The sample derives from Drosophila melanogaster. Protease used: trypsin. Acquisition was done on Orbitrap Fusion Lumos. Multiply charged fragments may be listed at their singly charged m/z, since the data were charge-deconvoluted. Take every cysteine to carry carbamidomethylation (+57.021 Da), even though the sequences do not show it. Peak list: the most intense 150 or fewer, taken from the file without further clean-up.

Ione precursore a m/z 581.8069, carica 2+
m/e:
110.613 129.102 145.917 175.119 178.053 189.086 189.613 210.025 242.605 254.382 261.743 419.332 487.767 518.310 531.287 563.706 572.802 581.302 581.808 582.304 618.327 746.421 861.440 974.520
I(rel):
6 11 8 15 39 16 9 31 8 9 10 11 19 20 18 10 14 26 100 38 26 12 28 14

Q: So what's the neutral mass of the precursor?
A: Using (m/z − 1.00728) × 2, the mass is 1161.599 Da.

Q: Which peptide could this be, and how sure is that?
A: TSLDKNELSR (near certain)

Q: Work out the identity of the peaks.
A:
175.119,y1
189.086,b2
487.767,y8^2
531.287,y9^2
572.802,parent-H2O^2
581.808,parent^2
618.327,y5
746.421,y6
861.440,y7
974.520,y8

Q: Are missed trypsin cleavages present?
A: 1; cleavage was missed after K5.